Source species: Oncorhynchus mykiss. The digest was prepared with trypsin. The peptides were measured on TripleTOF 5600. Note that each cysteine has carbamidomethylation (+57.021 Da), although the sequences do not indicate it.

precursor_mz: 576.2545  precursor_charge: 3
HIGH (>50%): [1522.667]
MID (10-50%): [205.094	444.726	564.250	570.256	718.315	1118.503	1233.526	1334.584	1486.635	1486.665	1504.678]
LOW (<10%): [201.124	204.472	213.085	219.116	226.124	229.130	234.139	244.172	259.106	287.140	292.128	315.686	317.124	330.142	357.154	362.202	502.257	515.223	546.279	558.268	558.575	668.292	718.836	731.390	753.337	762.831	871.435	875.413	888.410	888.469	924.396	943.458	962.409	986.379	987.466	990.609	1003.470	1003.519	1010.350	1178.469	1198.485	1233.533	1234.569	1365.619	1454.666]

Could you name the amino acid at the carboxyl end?
Arginine [R].

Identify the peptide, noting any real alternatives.
GFSTTDDDEEVARER (99%)

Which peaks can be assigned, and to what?
205.094 -> b2; 287.140 -> y2-NH3; 292.128 -> b3; 315.686 -> y5++; 444.726 -> y7++; 570.256 -> precursor-H2O+++; 718.315 -> y12++; 871.435 -> y7-NH3; 888.469 -> y7; 1003.470 -> y8; 1118.503 -> y9; 1178.469 -> b11-H2O; 1233.533 -> y10; 1334.584 -> y11; 1504.678 -> y13-H2O; 1522.667 -> y13